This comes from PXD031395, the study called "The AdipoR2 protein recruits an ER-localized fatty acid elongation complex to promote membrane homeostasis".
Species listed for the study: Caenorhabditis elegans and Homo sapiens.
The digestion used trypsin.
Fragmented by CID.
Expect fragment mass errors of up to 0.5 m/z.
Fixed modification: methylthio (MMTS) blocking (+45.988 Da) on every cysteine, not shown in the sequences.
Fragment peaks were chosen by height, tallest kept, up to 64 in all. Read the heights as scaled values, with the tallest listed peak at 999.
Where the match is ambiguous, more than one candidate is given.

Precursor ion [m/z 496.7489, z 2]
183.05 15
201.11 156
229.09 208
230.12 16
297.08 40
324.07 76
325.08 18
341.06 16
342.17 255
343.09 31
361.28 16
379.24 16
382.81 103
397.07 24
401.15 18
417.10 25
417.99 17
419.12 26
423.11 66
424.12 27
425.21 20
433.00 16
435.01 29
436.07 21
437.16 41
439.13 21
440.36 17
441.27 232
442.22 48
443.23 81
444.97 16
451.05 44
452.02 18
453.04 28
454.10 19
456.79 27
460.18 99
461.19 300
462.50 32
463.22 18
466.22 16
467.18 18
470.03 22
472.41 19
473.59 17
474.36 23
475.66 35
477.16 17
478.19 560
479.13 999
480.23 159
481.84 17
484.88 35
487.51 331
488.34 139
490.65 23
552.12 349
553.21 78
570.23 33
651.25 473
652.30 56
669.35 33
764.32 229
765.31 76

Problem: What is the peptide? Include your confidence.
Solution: DLLVEVCR, 99%

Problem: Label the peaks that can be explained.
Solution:
  651.25 y5
  552.12 y4
  487.51 parent-18^2
  342.17 b3
  441.27 b4
  764.32 y6
  229.09 b2
  201.11 a2
  382.81 y6^2
  553.21 y4+i
  765.31 y6+i
  423.11 y3
  652.30 y5+i
  442.22 b4+i
  570.23 b5
  669.35 b6

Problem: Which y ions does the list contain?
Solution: y3, y4, y5 and y6.

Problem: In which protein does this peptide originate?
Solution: T-complex protein 1 subunit zeta (cct-6, P46550, Caenorhabditis elegans), residues 146 to 153.

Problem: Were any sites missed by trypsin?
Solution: None were missed.

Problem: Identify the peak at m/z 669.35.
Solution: m/z 669.35: b6, the first 6 residues (DLLVEV), charge 1+.